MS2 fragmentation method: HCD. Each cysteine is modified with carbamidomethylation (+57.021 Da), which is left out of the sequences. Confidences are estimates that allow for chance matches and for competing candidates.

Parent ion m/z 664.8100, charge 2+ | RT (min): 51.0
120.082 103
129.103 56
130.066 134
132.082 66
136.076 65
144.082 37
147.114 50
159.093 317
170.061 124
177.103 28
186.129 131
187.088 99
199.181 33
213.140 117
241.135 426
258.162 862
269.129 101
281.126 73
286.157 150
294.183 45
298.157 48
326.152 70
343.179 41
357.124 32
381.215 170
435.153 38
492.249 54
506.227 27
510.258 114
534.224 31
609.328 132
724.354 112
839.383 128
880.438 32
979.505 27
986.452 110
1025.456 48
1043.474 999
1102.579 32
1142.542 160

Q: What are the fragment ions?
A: 147.114 is y1 +K, 294.183 is y2 +F, 381.215 is y3 +S, 510.258 is y4 +E, 609.328 is y5 +V, 724.354 is y6 +D, 839.383 is y7 +D, 986.452 is y8 +F, 1043.474 is y9 +G, 1142.542 is y10 +V, 286.157 is b2 +WV, 343.179 is b3 +G, 129.103 is y1-H2O, 492.249 is y4-H2O, 1025.456 is y9-H2O, 258.162 is a2, 435.153 is int(GFDD), 120.082 is imm F, 159.093 is imm W

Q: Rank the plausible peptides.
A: WVGFDDVESFK (90%)

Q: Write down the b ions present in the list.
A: b2 and b3.

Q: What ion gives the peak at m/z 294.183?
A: Peak m/z 294.183 -> y2: the last 2 residues (FK), charge 1+.